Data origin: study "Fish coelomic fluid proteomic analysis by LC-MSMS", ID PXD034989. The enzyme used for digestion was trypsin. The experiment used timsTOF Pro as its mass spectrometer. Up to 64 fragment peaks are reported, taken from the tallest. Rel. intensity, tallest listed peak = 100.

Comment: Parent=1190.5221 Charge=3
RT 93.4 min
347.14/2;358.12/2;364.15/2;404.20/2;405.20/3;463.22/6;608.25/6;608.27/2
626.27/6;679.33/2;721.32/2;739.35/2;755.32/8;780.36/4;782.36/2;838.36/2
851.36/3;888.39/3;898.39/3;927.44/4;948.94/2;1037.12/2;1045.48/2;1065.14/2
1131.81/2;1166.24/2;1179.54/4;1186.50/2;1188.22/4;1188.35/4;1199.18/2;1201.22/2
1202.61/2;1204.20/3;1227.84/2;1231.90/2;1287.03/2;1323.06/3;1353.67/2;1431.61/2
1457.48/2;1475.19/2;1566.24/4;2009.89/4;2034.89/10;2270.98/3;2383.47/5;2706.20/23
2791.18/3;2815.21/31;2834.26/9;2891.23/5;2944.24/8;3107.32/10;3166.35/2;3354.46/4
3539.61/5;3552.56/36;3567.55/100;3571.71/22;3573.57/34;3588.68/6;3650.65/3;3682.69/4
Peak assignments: {"2815.21": "y22", "3107.32": "y24", "2034.89": "y16", "755.32": "b6", "2944.24": "y23", "463.22": "b4", "2891.23": "b23", "927.44": "y7", "780.36": "y6", "898.39": "b14 2+", "2270.98": "b18", "3166.35": "b25", "608.27": "b5-H2O", "679.33": "y5", "404.20": "y3", "838.36": "y13 2+", "364.15": "b3"}
Ranking:
1. DTFVYEPIC[+57.0215]HWSPYVNDFDQEFTFQC[+57.0215]PK: 90%
Formula: C165H221N37O49S2 | Calculated monoisotopic mass: 3568.5380 Da | Precursor error: +1.8 ppm | Explained intensity: 23% | Bonds covered: 12 of 27 | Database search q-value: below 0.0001 | Observed mass: 3568.544 Da | Order taken from the database: D1-F3, P7-S12, P13-Y14, N16-F18, D19-E21, F24-Q25, C26-K28